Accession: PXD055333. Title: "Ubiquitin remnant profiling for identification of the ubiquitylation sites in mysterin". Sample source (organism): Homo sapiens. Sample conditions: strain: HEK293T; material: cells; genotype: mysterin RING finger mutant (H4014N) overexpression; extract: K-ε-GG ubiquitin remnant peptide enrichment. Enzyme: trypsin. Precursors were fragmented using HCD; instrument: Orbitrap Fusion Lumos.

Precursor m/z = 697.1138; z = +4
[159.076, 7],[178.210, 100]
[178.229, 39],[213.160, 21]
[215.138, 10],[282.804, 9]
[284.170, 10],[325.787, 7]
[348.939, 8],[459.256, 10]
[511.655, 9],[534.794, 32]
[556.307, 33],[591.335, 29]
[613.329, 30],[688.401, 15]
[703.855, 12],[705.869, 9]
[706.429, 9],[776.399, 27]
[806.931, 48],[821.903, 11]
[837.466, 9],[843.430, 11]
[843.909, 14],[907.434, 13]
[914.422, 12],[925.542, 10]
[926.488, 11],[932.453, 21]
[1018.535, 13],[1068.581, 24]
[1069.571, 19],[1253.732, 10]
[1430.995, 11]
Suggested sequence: EK[GG]FENLGIQPPK[GG]GVLMYGPPGTGK [35%]; alternatively something unlisted [65%]
Marked peaks: 459.256 (y5) | 556.307 (y6) | 613.329 (y7) | 706.429 (internal-PPK[GG]GVL) | 776.399 (y8) | 806.931 (y15^2) | 907.434 (y9) | 914.422 (b7-H2O) | 932.453 (b7) | 1069.571 (y20^2)